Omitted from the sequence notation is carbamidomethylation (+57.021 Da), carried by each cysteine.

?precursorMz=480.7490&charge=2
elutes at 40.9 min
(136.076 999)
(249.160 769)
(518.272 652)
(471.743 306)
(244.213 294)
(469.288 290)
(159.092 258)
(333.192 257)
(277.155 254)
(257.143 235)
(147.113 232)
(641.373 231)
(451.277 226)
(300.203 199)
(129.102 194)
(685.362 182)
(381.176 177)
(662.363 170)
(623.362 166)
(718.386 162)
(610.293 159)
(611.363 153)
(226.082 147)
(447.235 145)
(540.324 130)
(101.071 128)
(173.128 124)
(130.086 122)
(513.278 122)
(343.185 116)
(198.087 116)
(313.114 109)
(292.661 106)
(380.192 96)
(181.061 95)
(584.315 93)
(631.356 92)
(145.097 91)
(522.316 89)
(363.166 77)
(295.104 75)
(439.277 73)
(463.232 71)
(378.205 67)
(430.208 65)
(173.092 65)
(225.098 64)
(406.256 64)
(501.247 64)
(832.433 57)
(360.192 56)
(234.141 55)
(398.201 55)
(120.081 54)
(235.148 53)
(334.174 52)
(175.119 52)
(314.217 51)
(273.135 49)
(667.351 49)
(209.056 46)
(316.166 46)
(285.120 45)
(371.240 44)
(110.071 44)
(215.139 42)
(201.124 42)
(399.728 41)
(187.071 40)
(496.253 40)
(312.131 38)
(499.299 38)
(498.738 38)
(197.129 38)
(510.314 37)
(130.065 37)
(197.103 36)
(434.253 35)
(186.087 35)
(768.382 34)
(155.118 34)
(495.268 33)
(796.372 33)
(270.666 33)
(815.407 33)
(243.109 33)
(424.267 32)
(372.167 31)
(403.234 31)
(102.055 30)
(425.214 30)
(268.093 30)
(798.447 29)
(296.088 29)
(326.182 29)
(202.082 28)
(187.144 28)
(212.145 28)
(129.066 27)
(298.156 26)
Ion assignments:
147.113  y1 +K
333.192  y2 +W
447.235  y3 +N
518.272  y4 +A
631.356  y5 +I
718.386  y6 +S
832.433  y7 +N
243.109  b2 +QN
129.102  y1-H2O
130.086  y1-NH3
316.166  y2-NH3
430.208  y3-NH3
501.247  y4-NH3
815.407  y7-NH3
225.098  b2-H2O
226.082  b2-NH3
312.131  b3-H2O
313.114  b3-NH3
425.214  b4-H2O
496.253  b5-H2O
610.293  b6-H2O
796.372  b7-H2O
101.071  a1
471.743  parent-H2O++
372.167  ANW internal
159.092  immonium W
Top hit: QNSIANWK
Chance of being right: 99%
Mods: none | Elemental formula: C42H65N13O13 | Calculated monoisotopic mass: 959.4825 Da | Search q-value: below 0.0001 | Protein: UDP-glucose:glycoprotein glucosyltransferase, putative (EHI_015280, C4M0W6) | Residues: 581-588 | Taxon: Entamoeba histolytica | Measured neutral mass: 959.483 Da

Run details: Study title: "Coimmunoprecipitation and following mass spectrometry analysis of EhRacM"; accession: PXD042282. Origin (species): Entamoeba histolytica HM-1:IMSS. Sample details: strain: HM-1:IMSS; material: trophozoites; genotype: HA-EhRacM overexpression; treatment: DSP crosslinking; medium: BIS medium; extract: anti-HA co-immunoprecipitation eluate. Digestion enzyme: trypsin. The measurements were made on Orbitrap Fusion Lumos.